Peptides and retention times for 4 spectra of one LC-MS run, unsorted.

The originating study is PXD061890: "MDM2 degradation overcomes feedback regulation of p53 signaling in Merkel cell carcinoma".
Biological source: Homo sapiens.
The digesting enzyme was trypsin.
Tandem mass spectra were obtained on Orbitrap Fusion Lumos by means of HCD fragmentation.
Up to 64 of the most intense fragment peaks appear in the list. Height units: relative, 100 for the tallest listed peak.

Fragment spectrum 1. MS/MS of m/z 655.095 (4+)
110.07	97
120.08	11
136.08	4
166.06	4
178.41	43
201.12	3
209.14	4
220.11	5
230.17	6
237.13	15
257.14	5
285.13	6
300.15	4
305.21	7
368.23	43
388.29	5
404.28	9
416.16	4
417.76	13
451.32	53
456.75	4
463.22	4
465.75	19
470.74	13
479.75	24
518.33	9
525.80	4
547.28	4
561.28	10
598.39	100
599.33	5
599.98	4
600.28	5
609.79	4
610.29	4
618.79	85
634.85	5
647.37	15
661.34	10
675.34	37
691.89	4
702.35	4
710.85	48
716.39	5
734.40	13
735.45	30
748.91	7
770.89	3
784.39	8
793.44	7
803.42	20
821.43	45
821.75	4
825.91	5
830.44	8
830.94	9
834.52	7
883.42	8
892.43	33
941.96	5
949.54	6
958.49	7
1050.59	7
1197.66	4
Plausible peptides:
  [+304.2071]-VNESSHYDLAFTDVHFK[+304.2071] - 99%
What each peak is: 110.07 imm(H) | 120.08 imm(F) | 136.08 imm(Y) | 209.14 internal VH-28 | 237.13 internal VH | 257.14 internal HF-28 | 285.13 internal HF | 300.15 internal DLA | 305.21 cleaved tag | 368.23 y3^2 | 404.28 b1 | 416.16 internal HYD | 417.76 y4^2 | 451.32 y1 | 463.22 internal YDLA | 470.74 b6-18^2 | 479.75 b6^2 | 518.33 b2 | 525.80 y6^2 | 561.28 b7^2 | 598.39 y2 | 599.33 y7^2 | 609.79 b8-18^2 | 610.29 b8-18^2 13C | 618.79 b8^2 | 634.85 y8^2 | 647.37 b3 | 675.34 b9^2 | 710.85 b10^2 | 716.39 b4-18 | 734.40 b4 | 735.45 y3 | 748.91 y10^2 | 784.39 b11^2 | 793.44 a5 | 803.42 b5-18 | 821.43 b5 | 825.91 b12-18^2 | 830.44 y11^2 | 830.94 y11^2 13C | 834.52 y4 | 883.42 b13-18^2 | 892.43 b13^2 | 941.96 b14^2 | 949.54 y5 | 958.49 b6 | 1050.59 y6 | 1197.66 y7
Retention time: 48.5 min

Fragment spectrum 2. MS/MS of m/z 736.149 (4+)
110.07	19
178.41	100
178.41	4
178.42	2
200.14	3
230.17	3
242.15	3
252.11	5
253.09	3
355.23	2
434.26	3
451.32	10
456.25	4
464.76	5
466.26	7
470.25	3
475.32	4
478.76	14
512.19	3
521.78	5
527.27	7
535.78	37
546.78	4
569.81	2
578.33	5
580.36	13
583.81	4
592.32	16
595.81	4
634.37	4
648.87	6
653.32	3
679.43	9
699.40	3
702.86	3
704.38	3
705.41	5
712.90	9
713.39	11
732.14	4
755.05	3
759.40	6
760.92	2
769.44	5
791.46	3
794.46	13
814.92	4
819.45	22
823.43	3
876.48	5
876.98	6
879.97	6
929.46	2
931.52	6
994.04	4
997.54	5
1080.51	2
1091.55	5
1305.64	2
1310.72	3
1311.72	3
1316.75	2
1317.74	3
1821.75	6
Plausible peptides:
  [+304.2071]-ELSANHNILQIVDVC[+57.0215]HDVEK[+304.2071] - 99%
What each peak is: 110.07 imm(H) | 242.15 internal LQ | 252.11 internal NH | 253.09 internal HD | 355.23 internal ILQ | 434.26 b1 | 451.32 y1 | 456.25 internal QIVD | 466.26 y5^2 | 470.25 b6-17^2 | 478.76 b6^2 | 512.19 internal DVC[+57.0215]H | 527.27 b7-17^2 | 535.78 b7^2 | 580.36 y2 | 583.81 b8-17^2 | 592.32 b8^2 | 595.81 y7^2 | 634.37 b3 | 648.87 b9^2 | 653.32 y8^2 | 679.43 y3 | 702.86 y9^2 | 704.38 b10-17^2 | 705.41 b4 | 712.90 b10^2 | 713.39 b10^2 13C | 755.05 b17^3 | 759.40 y10^2 | 760.92 b11-17^2 | 769.44 b11^2 | 791.46 a5 | 794.46 y4 | 814.92 y11-17^2 | 819.45 b5 | 823.43 y11^2 | 876.48 b13^2 | 876.98 b13^2 13C | 879.97 y12^2 | 931.52 y5 | 1091.55 y6 | 1305.64 y8
Retention time: 57.6 min

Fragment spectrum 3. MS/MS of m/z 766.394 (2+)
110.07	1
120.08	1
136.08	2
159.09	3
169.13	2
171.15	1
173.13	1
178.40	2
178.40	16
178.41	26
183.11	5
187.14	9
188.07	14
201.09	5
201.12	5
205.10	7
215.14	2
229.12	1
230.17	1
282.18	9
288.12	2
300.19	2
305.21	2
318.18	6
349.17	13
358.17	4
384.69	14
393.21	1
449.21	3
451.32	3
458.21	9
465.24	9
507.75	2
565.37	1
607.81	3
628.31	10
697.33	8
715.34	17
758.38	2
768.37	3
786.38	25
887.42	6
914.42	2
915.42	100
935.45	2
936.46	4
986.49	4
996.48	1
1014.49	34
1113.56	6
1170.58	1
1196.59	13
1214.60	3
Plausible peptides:
  [+304.2071]-C[+57.0215]YSAEVVTLW - 99%
What each peak is: 136.08 imm(Y) | 159.09 imm(W) | 173.13 internal VT-28 | 183.11 internal VT-18 | 187.14 internal TL-28 | 201.09 internal AE | 201.12 internal VT | 205.10 y1 | 215.14 internal TL | 229.12 internal EV | 282.18 internal VVT-18 | 288.12 internal SAE | 300.19 internal VVT | 305.21 cleaved tag | 318.18 y2 | 465.24 b1 | 628.31 b2 | 697.33 b3-18 | 715.34 b3 | 758.38 a4 | 768.37 b4-18 | 786.38 b4 | 887.42 a5 | 915.42 b5 | 986.49 a6 | 996.48 b6-18 | 1014.49 b6 | 1113.56 b7 | 1196.59 b8-18 | 1214.60 b8
Retention time: 69.8 min

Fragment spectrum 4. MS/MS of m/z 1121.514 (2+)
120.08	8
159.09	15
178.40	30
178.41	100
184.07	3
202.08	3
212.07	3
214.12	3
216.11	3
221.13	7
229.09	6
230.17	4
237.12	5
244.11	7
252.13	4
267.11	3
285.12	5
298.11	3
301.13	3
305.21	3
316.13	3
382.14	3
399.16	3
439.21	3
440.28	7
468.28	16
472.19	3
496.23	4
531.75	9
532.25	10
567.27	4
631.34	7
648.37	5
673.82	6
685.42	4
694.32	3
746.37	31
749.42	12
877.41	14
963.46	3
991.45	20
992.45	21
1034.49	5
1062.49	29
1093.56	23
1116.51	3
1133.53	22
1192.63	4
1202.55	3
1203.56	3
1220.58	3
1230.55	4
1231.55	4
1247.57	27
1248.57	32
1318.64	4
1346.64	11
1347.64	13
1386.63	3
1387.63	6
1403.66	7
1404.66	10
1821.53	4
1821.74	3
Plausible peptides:
  [+304.2071]-YYDMNAANVGWNNSTFA - 99%
What each peak is: 120.08 imm(F) | 159.09 imm(W) | 237.12 y2 | 298.11 internal NNS-18 | 305.21 cleaved tag | 316.13 internal NNS | 440.28 a1 | 468.28 b1 | 472.19 internal GWNN | 631.34 b2 | 746.37 b3 | 877.41 b4 | 963.46 a5 | 991.45 b5 | 992.45 b5 13C | 1034.49 a6 | 1062.49 b6 | 1116.51 b7-17 | 1133.53 b7 | 1230.55 b8-17 | 1231.55 b8-17 13C | 1247.57 b8 | 1248.57 b8 13C | 1318.64 a9 | 1346.64 b9 | 1347.64 b9 13C | 1386.63 b10-17 | 1403.66 b10 | 1404.66 b10 13C
Retention time: 58.1 min